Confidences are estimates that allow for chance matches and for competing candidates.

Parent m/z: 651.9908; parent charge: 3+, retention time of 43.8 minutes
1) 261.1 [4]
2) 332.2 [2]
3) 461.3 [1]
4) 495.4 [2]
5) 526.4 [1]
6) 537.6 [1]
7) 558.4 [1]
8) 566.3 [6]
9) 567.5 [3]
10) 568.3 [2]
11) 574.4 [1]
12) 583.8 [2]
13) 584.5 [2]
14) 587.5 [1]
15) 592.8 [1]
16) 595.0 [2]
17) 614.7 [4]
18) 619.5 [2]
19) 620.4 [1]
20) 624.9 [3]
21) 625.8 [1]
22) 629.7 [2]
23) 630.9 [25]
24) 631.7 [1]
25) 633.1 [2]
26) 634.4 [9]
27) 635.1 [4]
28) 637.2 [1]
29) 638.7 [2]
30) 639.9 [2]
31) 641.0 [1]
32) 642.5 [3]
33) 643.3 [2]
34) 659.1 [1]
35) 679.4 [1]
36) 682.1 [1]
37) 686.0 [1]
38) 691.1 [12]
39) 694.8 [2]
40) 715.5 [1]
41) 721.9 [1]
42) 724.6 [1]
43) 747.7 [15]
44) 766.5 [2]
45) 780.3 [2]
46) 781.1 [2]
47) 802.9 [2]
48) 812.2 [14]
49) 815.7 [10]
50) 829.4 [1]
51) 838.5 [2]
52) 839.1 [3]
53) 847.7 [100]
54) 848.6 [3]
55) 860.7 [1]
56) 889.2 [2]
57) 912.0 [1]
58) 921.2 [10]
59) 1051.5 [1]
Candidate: LM[Oxidation]AELLTDRESIASNM[Oxidation]K (confident, 99%)
PTMs: oxidation on M2 and oxidation on M16 | Elemental formula: C80H140N22O30S2 | Error: -2.1 ppm | Explained intensity: 62% | Neutral mass: 1952.951 Da | Stretches of unproven order: D8-S11, A13-K17
Ion assignments: {"261.1": "b2", "566.3": "y5", "583.8": "y10++", "634.4": "y11++", "638.7": "b11++", "691.1": "y12++", "694.8": "b12++", "747.7": "y13++", "802.9": "y14-H2O++", "812.2": "y14++", "838.5": "y15-H2O++", "847.7": "y15++", "921.2": "y16++"}

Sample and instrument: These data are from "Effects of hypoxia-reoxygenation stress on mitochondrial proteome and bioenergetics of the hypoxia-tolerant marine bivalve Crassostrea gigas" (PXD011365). Organism of origin: Magallana gigas. Conditions of this sample: material: gill mitochondria. Proteins were proteolysed with trypsin. Fragmentation mode: CID. Expect fragment mass errors of up to 0.5 m/z.